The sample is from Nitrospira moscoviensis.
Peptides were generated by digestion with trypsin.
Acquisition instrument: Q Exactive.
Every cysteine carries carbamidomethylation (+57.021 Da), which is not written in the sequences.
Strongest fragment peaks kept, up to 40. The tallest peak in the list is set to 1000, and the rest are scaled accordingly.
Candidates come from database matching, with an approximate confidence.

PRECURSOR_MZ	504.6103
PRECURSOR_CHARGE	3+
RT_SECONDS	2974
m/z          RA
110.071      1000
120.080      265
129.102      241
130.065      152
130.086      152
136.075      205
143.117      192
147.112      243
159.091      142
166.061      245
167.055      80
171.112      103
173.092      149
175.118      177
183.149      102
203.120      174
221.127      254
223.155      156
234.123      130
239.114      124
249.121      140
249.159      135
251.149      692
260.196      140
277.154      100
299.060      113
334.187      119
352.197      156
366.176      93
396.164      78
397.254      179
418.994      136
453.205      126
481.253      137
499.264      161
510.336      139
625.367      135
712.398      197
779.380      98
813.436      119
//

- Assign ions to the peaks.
    110.071 immonium H
  120.080 immonium F
  129.102 y(1)-H2O
  130.086 y(1)-NH3
  147.112 y(1)
  221.127 int. TF-CO
  223.155 a(2)
  239.114 int. HT
  249.121 int. TF
  251.149 b(2)
  260.196 y(2)
  334.187 b(3)-H2O
  352.197 b(3)
  366.176 int. DIH
  397.254 y(3)
  453.205 int. SDIH
  481.253 b(4)-H2O
  499.264 b(4)
  510.336 y(4)
  625.367 y(5)
  712.398 y(6)
  813.436 y(7)

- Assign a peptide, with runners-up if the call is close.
  IHTFLSTSDIHLK (prob. 0.99)